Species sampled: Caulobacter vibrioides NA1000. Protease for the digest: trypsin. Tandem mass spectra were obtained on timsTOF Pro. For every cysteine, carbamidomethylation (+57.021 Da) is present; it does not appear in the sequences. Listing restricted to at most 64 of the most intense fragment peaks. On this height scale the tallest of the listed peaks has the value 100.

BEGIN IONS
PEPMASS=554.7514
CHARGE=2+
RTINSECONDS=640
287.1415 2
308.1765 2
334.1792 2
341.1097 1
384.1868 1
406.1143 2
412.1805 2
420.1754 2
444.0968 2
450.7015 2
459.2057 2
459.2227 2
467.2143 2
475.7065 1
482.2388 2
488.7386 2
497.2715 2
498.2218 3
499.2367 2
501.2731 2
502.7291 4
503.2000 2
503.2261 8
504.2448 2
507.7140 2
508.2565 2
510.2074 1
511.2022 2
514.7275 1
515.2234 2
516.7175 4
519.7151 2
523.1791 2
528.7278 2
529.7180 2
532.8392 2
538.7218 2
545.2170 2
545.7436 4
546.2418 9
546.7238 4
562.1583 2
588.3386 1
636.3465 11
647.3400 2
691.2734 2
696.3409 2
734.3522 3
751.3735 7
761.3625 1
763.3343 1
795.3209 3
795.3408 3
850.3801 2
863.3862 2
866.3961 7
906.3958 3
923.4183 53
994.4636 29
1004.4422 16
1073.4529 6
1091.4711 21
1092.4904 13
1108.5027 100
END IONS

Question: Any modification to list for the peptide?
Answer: None to report.

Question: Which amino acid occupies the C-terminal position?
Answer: Residue: lysine (K).

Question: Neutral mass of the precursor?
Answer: Result 1107.488 Da; calc: (m/z − 1.00728) × 2.

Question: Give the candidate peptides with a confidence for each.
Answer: NAGDDFREGK
Probability correct: 0.99
Other candidates: -

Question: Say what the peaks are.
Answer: precursor = 1108.50 | y8 = 923.42 | y9 = 994.46 | y5 = 636.35 | precursor-NH3++ = 546.24 | y6 = 751.37 | y7 = 866.40 | precursor-H2O++ = 545.74 | y8-NH3 = 906.40 | y6-NH3 = 734.35 | b4-NH3 = 341.11